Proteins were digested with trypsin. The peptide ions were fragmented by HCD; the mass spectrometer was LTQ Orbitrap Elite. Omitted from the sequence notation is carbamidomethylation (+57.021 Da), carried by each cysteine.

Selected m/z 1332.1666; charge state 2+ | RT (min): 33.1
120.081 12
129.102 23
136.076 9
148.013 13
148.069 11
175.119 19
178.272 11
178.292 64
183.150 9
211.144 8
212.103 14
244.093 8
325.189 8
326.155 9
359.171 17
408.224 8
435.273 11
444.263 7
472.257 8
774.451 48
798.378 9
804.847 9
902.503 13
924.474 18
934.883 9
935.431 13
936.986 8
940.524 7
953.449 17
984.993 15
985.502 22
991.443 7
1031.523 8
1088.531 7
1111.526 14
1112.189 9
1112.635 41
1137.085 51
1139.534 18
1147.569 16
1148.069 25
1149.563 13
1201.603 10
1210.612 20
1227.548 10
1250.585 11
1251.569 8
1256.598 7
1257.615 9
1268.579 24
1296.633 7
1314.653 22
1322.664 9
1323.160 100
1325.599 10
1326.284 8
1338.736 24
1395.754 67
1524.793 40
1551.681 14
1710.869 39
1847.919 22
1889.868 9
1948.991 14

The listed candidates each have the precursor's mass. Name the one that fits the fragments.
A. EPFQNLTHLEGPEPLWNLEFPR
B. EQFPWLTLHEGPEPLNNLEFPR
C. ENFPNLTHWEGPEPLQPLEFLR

The answer is ENFPNLTHWEGPEPLQPLEFLR, option C.

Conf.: 99%
Peak assignments:
mz,ion
120.081,F immonium
175.119,y1
183.150,int PL-CO
211.144,int PL
212.103,int PN
244.093,b2
359.171,int NFP
435.273,y3
472.257,int FPNL
774.451,y6
798.378,b7-H2O
902.503,y7
924.474,y15 2+
935.431,b8-H2O
953.449,b8
1031.523,y17 2+
1111.526,a9
1112.635,y9
1137.085,y19 2+
1139.534,b9
1201.603,y20-H2O 2+
1210.612,y20 2+
1268.579,b10
1323.160,p-H2O 2+
1325.599,b11
1338.736,y11
1395.754,y12
1524.793,y13
1551.681,b13
1710.869,y14
1847.919,y15
1889.868,b16
1948.991,y16